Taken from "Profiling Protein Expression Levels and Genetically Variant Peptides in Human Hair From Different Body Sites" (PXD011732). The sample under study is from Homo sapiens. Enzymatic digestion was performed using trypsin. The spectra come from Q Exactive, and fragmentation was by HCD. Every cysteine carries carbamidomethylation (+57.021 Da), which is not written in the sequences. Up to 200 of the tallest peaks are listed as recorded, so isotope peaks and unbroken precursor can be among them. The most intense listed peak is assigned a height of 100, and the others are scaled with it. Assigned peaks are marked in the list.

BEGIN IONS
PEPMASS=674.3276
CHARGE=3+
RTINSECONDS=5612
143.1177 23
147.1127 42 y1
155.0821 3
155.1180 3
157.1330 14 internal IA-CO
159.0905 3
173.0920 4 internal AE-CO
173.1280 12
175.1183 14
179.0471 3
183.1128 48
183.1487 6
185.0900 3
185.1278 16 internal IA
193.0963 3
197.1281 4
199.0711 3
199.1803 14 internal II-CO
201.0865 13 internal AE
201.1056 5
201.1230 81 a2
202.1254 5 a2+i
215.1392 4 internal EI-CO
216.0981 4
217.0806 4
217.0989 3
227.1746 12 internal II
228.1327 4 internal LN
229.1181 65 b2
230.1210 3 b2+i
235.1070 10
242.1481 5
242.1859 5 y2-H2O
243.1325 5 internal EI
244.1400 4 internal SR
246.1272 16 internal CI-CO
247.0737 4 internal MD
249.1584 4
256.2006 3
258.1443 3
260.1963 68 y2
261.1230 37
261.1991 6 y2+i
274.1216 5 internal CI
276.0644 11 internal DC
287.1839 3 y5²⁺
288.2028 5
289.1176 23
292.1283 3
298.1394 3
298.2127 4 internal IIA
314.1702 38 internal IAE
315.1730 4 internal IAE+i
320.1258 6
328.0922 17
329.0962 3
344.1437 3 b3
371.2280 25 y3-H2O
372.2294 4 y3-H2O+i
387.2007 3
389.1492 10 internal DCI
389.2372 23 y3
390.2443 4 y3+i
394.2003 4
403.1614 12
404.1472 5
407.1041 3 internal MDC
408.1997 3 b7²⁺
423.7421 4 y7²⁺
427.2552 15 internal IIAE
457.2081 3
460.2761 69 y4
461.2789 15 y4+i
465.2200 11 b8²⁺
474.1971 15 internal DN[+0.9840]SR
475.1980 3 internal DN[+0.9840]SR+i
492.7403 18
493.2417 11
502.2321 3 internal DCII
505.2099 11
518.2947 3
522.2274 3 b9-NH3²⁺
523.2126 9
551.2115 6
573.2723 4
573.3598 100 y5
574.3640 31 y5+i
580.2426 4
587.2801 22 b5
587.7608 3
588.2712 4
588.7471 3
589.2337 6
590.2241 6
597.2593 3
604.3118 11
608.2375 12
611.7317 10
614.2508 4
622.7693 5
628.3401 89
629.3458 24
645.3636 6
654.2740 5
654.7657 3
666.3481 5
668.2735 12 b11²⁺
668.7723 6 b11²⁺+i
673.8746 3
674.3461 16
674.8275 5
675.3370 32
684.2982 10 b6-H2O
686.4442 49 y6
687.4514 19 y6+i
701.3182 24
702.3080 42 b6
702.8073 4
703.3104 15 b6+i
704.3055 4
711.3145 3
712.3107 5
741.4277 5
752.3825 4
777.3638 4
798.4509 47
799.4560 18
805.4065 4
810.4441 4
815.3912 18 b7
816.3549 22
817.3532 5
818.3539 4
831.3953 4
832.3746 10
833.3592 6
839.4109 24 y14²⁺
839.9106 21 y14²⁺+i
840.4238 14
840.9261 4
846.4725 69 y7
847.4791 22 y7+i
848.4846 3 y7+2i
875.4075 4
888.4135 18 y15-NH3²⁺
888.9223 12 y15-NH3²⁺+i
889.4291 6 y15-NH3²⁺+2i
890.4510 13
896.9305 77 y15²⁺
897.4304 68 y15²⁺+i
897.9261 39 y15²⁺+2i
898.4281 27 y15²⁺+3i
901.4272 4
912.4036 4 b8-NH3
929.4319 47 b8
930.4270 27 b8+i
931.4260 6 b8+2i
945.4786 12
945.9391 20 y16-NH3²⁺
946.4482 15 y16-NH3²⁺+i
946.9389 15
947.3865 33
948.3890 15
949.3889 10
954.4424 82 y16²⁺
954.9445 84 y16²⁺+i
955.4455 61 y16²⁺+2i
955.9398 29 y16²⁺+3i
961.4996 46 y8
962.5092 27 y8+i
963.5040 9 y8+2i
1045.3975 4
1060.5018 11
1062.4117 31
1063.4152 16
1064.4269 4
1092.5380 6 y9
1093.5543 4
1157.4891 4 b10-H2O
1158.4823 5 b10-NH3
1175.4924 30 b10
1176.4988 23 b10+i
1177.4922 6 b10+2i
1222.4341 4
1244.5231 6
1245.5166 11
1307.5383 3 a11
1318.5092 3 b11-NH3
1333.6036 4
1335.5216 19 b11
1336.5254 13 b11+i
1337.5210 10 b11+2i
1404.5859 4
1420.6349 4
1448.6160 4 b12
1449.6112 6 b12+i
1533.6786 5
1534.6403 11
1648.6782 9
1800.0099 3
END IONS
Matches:
1. LDN[+0.9840]SRDLNMDCIIAEIK, confident, 98%
Molecular formula: C83H141N23O31S2
Calculated mass: 2019.9605 Da
Observed mass: 2019.961 Da
Order not shown by the fragments: S4-R5